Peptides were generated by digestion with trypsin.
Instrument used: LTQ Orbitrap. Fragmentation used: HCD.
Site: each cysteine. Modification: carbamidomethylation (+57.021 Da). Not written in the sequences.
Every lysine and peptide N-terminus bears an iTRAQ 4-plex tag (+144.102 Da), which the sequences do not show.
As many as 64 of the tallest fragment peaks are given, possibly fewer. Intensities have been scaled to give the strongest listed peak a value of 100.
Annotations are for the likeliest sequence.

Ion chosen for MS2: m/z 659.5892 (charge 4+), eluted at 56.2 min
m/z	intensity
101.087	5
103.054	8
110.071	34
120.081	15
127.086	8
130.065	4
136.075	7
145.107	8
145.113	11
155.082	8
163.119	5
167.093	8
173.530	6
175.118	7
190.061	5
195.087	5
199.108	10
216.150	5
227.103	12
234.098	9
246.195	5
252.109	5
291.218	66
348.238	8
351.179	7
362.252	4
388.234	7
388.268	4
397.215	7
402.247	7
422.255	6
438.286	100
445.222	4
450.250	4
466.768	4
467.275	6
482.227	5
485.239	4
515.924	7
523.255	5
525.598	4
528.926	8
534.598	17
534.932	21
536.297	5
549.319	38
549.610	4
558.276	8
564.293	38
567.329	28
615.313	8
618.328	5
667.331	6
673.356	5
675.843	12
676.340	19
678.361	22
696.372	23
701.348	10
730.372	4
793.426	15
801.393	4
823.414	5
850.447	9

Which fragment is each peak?
291.218: y1, 438.286: y2, 567.329: y3, 696.372: y4, 793.426: y5, 397.215: y5^2+, 850.447: y6, 216.150: b1, 450.250: b3, 564.293: b4, 701.348: b5, 351.179: b5^2+, 482.227: b7^2+, 618.328: b8^2+, 675.843: b9^2+, 801.393: b12^2+, 534.598: b12^3+, 558.276: b13^3+, 549.319: y3-H2O, 678.361: y4-H2O, 667.331: b9-NH3^2+, 422.255: a3, 536.297: a4, 673.356: a5, 127.086: GP-CO internal, 155.082: GP internal, 167.093: HG-CO internal, 195.087: HG internal, 199.108: PE-CO internal, 227.103: PE internal, 252.109: NH internal, 388.234: DK internal, 110.071: immonium H, 120.081: immonium F, 534.932: b12^3+ 13C

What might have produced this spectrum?
1. ASFNHFDKDHGGALGPEEFK (confidence 99%)